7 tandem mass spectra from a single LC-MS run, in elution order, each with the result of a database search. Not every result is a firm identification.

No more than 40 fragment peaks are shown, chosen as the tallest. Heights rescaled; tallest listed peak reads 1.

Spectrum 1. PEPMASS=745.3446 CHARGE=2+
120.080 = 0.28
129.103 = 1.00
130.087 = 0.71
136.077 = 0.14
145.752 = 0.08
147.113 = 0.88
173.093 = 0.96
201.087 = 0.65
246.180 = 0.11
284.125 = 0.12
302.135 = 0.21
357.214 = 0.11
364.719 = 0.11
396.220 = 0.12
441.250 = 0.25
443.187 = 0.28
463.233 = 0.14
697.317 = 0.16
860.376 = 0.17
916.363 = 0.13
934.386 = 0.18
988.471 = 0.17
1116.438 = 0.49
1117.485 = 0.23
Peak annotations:
129.103 y1-H2O
130.087 y1-NH3
136.077 Y immonium
147.113 y1
173.093 a2
201.087 b2
246.180 y2
284.125 b3-H2O
302.135 b3
357.214 y3-NH3
697.317 y6
860.376 y7
988.471 y8
1116.438 b10
Best candidate: AETAEKYGEDQVK and a sodium ion in place of a proton (+21.982 Da), position not fixed by the fragments [0.90]

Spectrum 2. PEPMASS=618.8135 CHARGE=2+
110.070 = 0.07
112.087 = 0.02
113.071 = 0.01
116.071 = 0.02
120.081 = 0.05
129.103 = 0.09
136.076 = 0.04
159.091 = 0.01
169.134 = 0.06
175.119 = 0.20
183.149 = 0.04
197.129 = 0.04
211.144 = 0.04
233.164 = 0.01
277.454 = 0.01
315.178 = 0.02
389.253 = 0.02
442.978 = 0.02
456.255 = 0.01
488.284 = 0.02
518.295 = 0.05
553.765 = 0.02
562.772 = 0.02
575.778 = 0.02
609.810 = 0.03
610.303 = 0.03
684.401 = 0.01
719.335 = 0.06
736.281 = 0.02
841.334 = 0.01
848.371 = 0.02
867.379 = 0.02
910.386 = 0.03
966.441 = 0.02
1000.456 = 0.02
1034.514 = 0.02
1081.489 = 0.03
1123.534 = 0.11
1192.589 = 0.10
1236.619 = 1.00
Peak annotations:
112.087 R-NH3 immonium
175.119 y1
183.149 a2
211.144 b2
389.253 y3
518.295 y4
553.765 y10-NH3(2+)
609.810 precursor-H2O(2+)
610.303 precursor-NH3(2+)
719.335 b7
848.371 b8
910.386 y8-NH3
1123.534 y10
1236.619 precursor
Best candidate: LPVTGNDEITR, carrying a sodium ion in place of a proton (+21.982 Da) at an undetermined site [0.90]

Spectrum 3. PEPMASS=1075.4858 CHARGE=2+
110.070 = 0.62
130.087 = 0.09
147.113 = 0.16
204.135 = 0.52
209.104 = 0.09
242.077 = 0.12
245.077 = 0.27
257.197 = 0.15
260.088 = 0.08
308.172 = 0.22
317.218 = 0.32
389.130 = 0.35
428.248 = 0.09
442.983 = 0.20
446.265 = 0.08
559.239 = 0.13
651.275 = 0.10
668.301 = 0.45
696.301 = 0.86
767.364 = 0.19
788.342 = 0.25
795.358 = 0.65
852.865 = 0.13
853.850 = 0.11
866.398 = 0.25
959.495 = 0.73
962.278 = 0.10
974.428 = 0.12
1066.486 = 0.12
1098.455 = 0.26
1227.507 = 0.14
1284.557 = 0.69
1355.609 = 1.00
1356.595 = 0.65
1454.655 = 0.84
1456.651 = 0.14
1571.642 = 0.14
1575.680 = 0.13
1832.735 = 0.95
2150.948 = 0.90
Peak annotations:
110.070 H immonium
130.087 y1-NH3
147.113 y1
204.135 y2
209.104 internal AH
242.077 b3-H2O
245.077 internal DE
260.088 b3
308.172 internal VAH
317.218 y3
389.130 b4
428.248 y4-H2O
446.265 y4
559.239 b6
668.301 a7
696.301 b7
788.342 b16(2+)
795.358 b8
852.865 b17(2+)
866.398 b9
1066.486 precursor-H2O(2+)
1098.455 y10
1284.557 y12
1355.609 y13
1454.655 y14
1575.680 b16
Best candidate: GSDEVAHVASVSANNDEEIGK with a sodium ion in place of a proton (+21.982 Da) (unlocalised) [0.90]

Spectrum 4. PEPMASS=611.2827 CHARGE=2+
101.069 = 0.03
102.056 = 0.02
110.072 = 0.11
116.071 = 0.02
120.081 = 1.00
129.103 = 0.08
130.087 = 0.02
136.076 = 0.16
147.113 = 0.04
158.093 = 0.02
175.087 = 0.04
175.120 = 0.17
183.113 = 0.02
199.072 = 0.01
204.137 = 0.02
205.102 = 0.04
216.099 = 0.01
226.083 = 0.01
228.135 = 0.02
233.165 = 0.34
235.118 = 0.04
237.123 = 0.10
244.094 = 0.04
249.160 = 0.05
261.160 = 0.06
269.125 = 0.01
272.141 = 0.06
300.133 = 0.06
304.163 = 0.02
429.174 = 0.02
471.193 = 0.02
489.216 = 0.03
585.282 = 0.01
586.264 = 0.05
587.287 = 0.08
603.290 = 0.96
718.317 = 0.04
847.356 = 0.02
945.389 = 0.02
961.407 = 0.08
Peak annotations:
102.056 E immonium
120.081 F immonium
158.093 y1-NH3
175.120 y1
216.099 internal NE-CO
226.083 internal NE-H2O
228.135 internal LN
233.165 a2
244.094 internal NE
261.160 b2
272.141 internal PW[Oxidation]-CO
300.133 internal PW[Oxidation]
304.163 y2
585.282 y4-H2O
586.264 y4-NH3
603.290 y4
718.317 y5
847.356 y6
961.407 y7
Best candidate: FLNEDPW[Oxidation]ER [0.75] / another sequence or form [0.25]

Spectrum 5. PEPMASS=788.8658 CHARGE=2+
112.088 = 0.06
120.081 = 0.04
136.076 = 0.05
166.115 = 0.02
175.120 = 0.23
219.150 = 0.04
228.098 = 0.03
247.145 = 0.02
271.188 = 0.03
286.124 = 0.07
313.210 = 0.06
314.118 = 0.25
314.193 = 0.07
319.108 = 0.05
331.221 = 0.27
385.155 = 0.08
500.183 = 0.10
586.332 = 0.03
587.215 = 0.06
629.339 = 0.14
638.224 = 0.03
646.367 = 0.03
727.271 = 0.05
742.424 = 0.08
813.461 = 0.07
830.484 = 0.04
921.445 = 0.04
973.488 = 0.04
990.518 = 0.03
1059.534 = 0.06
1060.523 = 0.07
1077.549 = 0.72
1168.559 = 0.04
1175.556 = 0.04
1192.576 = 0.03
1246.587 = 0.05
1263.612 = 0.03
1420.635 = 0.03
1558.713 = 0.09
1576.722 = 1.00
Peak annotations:
112.088 R-NH3 immonium
175.120 y1
286.124 a3
313.210 y2-H2O
314.118 b3
314.193 y2-NH3
319.108 internal SC[Carbamidomethyl]A
331.221 y2
385.155 b4
500.183 b5
587.215 b6
629.339 y5-NH3
646.367 y5
742.424 y6-NH3
813.461 y7-NH3
830.484 y7
973.488 y8-NH3
990.518 y8
1059.534 y9-H2O
1060.523 y9-NH3
1077.549 y9
1175.556 y10-NH3
1192.576 y10
1246.587 y11-NH3
1263.612 y11
1576.722 precursor
Best candidate: C[Pyro-carbamidomethyl]AVADSC[Carbamidomethyl]AISLDRR [0.70] / another sequence or form [0.30]

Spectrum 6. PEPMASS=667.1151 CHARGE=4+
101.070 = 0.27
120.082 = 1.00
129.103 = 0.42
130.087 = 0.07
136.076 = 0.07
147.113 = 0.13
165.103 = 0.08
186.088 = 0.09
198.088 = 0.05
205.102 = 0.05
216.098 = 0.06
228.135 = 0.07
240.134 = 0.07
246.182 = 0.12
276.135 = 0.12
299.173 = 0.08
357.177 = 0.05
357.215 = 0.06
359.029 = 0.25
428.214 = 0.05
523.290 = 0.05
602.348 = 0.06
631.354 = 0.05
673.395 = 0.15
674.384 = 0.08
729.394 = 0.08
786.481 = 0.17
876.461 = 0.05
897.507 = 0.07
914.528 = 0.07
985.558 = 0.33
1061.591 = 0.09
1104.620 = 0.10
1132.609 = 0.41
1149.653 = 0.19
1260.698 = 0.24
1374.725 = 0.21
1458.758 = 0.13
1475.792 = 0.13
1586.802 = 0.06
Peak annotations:
101.070 Q immonium
120.082 F immonium
129.103 y1-H2O
130.087 y1-NH3
147.113 y1
186.088 internal AN
198.088 internal NT-H2O
216.098 internal NT
228.135 internal NL
240.134 b2-NH3
246.182 y2
276.135 internal QF
299.173 internal LAN
357.177 internal NLE
357.215 y3-H2O
428.214 internal ANLE
602.348 y5
673.395 y6
729.394 b13-H2O(2+)
786.481 y7
897.507 b8-NH3
914.528 b8
985.558 b9
1061.591 y9
1132.609 b10
1260.698 b11
1374.725 b12
1458.758 b13-NH3
1475.792 b13
1586.802 b14-NH3
Best candidate: KQFGRPISAFQNTQFQLANLEVK selected as M+1 [0.99]
Bonds covered: 12 of 22; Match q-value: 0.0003

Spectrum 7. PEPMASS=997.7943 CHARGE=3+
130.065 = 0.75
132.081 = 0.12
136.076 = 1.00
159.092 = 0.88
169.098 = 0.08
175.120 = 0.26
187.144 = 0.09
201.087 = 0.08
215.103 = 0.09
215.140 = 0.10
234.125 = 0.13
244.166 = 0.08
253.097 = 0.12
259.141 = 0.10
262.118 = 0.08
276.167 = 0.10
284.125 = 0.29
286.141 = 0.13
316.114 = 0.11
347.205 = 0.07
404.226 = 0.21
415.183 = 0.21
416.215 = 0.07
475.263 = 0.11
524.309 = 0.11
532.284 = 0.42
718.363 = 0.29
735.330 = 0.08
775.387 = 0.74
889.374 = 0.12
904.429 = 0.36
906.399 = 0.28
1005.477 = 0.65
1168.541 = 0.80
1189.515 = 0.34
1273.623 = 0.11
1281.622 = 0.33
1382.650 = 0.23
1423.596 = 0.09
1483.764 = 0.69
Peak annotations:
136.076 Y immonium
159.092 W immonium
169.098 internal PA
175.120 y1
187.144 internal TL-CO
215.140 internal TL
259.141 y2-NH3
276.167 y2
284.125 internal PAD
347.205 y3
404.226 y4
475.263 y5
532.284 y6
718.363 y7
735.330 b7
775.387 y8
889.374 b9-NH3
904.429 y9
906.399 b9
1005.477 y10
1168.541 y11
1189.515 b12
1281.622 y12
Best candidate: AN[Deamidated]GTVYQGNPADYAWTLYTEGWGAGATR [0.85] / another sequence or form [0.15]
Bonds covered: 15 of 27; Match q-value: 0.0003

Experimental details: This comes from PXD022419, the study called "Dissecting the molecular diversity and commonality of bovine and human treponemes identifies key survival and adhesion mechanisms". Cell pellets lysed in SDS/DTT with heating and sonication, FASP digestion with trypsin, desalted; nanoLC on a 50 cm C18 column with a 90 min gradient; Q Exactive data-dependent top-10 HCD. Conditions of this sample: material: cell pellet. Enzyme: trypsin. Instrument used: Q Exactive.